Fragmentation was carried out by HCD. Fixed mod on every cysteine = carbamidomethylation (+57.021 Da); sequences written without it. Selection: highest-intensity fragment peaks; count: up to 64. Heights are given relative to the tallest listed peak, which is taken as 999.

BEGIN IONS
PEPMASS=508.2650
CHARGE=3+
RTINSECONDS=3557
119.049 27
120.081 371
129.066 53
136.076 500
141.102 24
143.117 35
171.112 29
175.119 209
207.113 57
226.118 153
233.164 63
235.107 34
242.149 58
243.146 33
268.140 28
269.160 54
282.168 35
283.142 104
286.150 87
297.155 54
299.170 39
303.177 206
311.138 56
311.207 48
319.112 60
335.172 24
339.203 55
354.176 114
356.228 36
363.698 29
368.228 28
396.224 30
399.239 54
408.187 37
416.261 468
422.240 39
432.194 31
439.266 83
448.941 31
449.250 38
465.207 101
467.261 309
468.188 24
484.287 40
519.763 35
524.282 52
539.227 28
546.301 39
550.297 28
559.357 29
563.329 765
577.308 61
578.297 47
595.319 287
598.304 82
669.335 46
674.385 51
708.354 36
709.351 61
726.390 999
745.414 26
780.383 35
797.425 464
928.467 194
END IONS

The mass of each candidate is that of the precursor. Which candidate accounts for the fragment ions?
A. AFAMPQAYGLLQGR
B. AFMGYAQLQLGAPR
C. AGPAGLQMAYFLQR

The answer is AGPAGLQMAYFLQR, option C. How many b and y ions does each candidate match? 2 for A, 2 for B and 15 for C.

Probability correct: 99%
Fragment ions: y1 = 175.119, y2 = 303.177, y3 = 416.261, y4 = 563.329, y4²⁺ = 282.168, y5 = 726.390, y5²⁺ = 363.698, y6 = 797.425, y7 = 928.467, b2 = 129.066, b3 = 226.118, b4 = 297.155, b5 = 354.176, b6 = 467.261, b7 = 595.319, y2-NH3 = 286.150, y3-NH3 = 399.239, y4-NH3 = 546.301, b6-H2O = 449.250, b7-H2O = 577.308, b7-NH3 = 578.297, b8-H2O = 708.354, a4 = 269.160, a6 = 439.266, int GL-CO = 143.117, int GL = 171.112, int AY-CO = 207.113, int AY = 235.107, int LQ = 242.149, int GPAG = 283.142, int GLQ = 299.170, int YF = 311.138, int PAGL = 339.203, int PAGLQM = 598.304, imm(F) = 120.081, imm(Y) = 136.076